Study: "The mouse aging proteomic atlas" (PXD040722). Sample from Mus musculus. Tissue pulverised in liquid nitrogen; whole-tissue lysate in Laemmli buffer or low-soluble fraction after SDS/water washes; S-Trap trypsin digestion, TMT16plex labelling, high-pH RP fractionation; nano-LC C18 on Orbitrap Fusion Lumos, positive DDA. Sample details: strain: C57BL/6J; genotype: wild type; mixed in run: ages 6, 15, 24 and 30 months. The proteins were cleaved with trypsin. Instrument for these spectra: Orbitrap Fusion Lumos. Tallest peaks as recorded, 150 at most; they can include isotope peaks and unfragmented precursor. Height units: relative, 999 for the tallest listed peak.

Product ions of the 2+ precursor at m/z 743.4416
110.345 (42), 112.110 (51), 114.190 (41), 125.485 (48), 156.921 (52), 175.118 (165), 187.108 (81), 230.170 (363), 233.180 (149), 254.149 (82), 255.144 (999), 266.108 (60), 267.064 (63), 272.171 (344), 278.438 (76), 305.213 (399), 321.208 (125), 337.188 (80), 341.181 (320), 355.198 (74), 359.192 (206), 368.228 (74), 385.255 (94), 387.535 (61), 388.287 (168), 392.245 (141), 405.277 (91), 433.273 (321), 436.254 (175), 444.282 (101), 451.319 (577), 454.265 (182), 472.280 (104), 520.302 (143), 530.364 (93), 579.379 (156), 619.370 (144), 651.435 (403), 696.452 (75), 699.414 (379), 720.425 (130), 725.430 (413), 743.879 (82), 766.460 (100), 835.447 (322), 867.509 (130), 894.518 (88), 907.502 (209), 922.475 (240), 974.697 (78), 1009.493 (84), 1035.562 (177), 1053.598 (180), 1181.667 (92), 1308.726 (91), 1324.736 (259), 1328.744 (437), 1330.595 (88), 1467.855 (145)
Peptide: [TMTpro]-QSVTN[Deamidated]SIK[TMTpro]
Conf.: 99%
Mods: a TMTpro tag on the N-terminus, deamidation on N5 and a TMTpro tag on K8; Formula: C52[13C]14H114N12[15N]4O21; Matched intensity: 32%; Bonds covered: 7 of 7; Species: Mus musculus; Neutral mass: 1484.869 Da
Assigned peaks:
451.319 → y1
651.435 → y3
766.460 → y4
867.509 → y5
1053.598 → y7
433.273 → b1
520.302 → b2
619.370 → b3
720.425 → b4
835.447 → b5
922.475 → b6
1035.562 → b7
405.277 → a1
305.213 → cleaved tag